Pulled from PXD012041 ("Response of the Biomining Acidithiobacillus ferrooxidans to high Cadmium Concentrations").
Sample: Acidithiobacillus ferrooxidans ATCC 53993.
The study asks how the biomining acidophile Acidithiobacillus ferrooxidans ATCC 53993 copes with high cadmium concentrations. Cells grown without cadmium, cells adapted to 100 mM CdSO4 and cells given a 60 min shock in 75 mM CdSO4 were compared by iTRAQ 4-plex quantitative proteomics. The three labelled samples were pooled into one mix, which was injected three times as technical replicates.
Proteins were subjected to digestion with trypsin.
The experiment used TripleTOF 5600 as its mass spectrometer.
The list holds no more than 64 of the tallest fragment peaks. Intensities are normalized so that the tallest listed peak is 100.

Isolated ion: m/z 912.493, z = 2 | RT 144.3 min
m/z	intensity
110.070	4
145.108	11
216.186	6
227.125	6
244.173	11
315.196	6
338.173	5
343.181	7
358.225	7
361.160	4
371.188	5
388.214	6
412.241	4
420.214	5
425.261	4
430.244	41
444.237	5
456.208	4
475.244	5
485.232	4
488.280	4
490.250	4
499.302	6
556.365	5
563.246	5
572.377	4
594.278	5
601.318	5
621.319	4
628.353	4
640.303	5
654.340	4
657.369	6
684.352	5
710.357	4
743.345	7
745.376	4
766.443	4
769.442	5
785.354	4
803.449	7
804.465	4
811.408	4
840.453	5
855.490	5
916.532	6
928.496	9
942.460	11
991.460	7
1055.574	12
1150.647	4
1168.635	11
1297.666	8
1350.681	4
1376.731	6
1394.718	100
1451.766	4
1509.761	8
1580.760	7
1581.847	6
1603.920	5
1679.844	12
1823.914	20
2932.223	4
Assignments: y5 710.357 | y6 811.408 | y7 942.460 | y9 1168.635 | y10 1297.666 | y11 1394.718 | y12 1509.761 | y13 1580.760 | b1 244.173 | b3 430.244 | y11-H2O 1376.731 | a1 216.186 | tag ion 145.108
Likeliest peptide: (itraq4)-VADPELLMTQMIYR (very high, 99%)
Elemental formula: C78[13C]3H134N19[15N]O23S2; Source protein: Co-chaperone protein HscB homolog (hscB, A0A2W1KIJ2); Measured neutral mass: 1822.971 Da